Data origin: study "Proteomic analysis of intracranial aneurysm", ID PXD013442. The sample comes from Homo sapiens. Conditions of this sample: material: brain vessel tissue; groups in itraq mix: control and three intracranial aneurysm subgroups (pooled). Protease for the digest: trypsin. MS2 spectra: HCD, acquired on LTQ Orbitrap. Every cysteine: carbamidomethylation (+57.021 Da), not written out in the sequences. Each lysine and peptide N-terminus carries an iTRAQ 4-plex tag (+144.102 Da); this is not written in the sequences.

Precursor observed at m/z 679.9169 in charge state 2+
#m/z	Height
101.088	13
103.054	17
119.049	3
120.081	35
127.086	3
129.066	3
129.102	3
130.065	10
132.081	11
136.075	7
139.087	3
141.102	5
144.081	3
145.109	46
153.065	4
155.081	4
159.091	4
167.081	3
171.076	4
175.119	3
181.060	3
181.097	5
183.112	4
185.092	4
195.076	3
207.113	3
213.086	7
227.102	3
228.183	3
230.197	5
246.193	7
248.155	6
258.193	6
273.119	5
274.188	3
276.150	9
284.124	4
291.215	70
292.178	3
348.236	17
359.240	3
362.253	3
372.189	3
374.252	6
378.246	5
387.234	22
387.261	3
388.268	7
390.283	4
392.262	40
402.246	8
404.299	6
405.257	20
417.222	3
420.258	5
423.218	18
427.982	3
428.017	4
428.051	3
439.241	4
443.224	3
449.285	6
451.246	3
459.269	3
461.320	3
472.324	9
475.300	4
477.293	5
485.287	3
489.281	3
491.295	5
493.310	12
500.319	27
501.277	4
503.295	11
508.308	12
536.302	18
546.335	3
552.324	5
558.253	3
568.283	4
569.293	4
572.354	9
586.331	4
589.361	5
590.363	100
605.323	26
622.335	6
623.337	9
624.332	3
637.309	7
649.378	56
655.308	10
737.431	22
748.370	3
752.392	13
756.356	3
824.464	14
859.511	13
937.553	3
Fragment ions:
- 291.215: y1+
- 348.236: y2+
- 405.257: y3+
- 552.324: y4+
- 649.378: y5+
- 859.511: y7+
- 258.193: b1+
- 387.234: b2+
- 500.319: b3+
- 274.188: y1-NH3+
- 230.197: a1+
- 359.240: a2+
- 472.324: a3+
- 120.081: imm. F
- 145.109: tag ion
ID: IEIPLPFGGK (99%)
Elemental formula: C60[13C]6H107N13[15N]2O15
Theoretical neutral mass: 1357.8213 Da
Error: -1.5 ppm
Explained intensity: 34%
Cleavages seen: 8 of 9
Species: Homo sapiens
Observed mass: 1357.819 Da